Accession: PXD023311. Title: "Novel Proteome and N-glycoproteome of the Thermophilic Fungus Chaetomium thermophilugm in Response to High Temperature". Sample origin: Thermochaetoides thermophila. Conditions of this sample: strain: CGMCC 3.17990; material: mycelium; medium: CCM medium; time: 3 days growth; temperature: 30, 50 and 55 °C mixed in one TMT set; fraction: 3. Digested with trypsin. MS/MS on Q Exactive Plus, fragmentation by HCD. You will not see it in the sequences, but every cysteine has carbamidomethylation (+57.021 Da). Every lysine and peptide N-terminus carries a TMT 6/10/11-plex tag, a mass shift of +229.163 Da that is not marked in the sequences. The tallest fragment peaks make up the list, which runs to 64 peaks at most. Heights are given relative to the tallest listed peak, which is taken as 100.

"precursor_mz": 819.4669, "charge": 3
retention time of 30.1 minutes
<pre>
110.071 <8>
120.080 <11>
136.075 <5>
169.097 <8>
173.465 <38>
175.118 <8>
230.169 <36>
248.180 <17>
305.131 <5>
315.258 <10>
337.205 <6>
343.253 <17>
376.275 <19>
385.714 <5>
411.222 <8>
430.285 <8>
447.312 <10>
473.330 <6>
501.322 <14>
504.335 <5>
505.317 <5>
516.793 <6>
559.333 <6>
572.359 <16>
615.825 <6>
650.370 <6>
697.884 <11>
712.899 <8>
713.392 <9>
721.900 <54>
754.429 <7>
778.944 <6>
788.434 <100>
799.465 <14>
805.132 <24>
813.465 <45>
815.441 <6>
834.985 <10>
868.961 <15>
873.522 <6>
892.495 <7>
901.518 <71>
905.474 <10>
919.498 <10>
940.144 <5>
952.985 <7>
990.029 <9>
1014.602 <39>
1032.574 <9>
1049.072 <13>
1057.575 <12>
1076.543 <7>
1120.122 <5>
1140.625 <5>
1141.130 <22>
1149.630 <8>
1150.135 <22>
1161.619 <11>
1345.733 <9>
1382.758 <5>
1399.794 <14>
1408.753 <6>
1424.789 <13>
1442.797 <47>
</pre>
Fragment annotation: {"b6": 788.434, "b7": 901.518, "y10^2": 721.900, "y10": 1442.797, "precursor-H2O^3": 813.465, "b8": 1014.602, "whole tag": 230.169, "b1": 343.253, "b4": 572.359, "b3": 501.322, "y10-H2O": 1424.789, "y17^2": 1057.575, "y7": 1161.619, "a1": 315.258, "y5": 919.498, "y12^2": 834.985, "y6": 1032.574, "y10-NH3^2": 713.392, "y9": 1345.733, "imm(H)": 110.071, "internal PA": 169.097, "y1": 175.118, "b2": 430.285, "y10-H2O^2": 712.899, "internal PALE": 411.222, "y13^2": 892.495, "y6^2": 516.793, "a3": 473.330, "y4-NH3": 815.441, "a7": 873.522}
Putative peptide: ISAATDIIPALEISHKM(diox)R - 90%
PTMs: dioxidation on M17 | Theoretical neutral mass: 2455.3874 Da | Intensity explained: 63% | Cleavages seen: 13 of 17 | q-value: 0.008 | Protein: Mitochondrial heat shock protein 60-like protein (CTHT_0006080, G0RYB3) | Observed mass: 2455.379 Da